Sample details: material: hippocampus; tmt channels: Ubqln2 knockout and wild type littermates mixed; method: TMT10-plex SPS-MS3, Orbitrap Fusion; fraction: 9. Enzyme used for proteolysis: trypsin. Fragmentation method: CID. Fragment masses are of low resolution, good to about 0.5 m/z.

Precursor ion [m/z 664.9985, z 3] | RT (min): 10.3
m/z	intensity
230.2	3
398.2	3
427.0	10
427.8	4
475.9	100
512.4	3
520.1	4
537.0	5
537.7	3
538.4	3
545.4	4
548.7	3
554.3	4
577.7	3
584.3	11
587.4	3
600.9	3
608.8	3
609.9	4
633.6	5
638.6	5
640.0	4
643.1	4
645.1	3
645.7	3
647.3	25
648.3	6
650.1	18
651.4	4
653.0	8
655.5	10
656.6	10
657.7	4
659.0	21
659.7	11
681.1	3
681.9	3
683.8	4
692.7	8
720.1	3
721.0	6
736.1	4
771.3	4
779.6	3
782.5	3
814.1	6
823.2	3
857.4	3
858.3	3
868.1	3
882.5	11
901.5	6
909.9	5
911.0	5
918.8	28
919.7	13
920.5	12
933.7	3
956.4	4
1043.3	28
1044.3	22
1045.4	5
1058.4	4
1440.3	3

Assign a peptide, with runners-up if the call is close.
(+229.16)-PARPPSDSSSTASSSSSR (confident)

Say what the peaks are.
398.2: b2, 475.9: b7++, 554.3: b3, 651.4: b4, 656.6: b11++, 659.0: prec-H2O+++, 736.1: b13++, 779.6: b14++, 782.5: y8, 823.2: b15++, 909.9: b17++, 956.4: y10, 1043.3: y11, 1044.3: y11 M+1

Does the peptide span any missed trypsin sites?
None.